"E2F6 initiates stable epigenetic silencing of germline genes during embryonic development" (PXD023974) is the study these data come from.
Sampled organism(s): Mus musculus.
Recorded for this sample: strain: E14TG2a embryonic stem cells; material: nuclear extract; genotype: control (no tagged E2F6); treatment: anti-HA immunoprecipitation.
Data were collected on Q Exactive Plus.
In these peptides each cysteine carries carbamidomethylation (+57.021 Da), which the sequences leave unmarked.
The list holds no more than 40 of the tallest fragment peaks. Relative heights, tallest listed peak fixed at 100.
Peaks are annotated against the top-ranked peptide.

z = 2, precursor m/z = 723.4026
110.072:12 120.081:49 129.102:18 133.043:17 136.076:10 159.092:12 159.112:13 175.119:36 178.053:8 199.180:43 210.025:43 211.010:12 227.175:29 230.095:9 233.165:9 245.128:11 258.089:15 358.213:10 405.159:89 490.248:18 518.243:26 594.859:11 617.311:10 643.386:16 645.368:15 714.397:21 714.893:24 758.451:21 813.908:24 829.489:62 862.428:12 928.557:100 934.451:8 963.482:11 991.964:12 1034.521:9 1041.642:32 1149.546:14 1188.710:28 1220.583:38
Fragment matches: 175.119 = y1, 645.368 = y5, 758.451 = y6, 829.489 = y7, 928.557 = y8, 1041.642 = y9, 1188.710 = y10, 594.859 = y10 2+, 643.386 = y11 2+, 258.089 = b2, 405.159 = b3, 518.243 = b4, 617.311 = b5, 133.043 = a1, 230.095 = a2, 490.248 = a4, 714.397 = precursor-H2O 2+, 714.893 = precursor-NH3 2+, 245.128 = int PF, 358.213 = int PFI, 120.081 = imm F
Leading candidate: CPFIVALNKIDR
Confidence in the match: 99%
Modified residues: only the fixed ones
Calculated monoisotopic mass: 1444.7861 Da
Protein match: Eukaryotic translation initiation factor 5B (Eif5b, Q05D44)
Residues: 745-756
Species: Mus musculus
Observed mass: 1444.791 Da
Residues the ladder does not order: N8-D11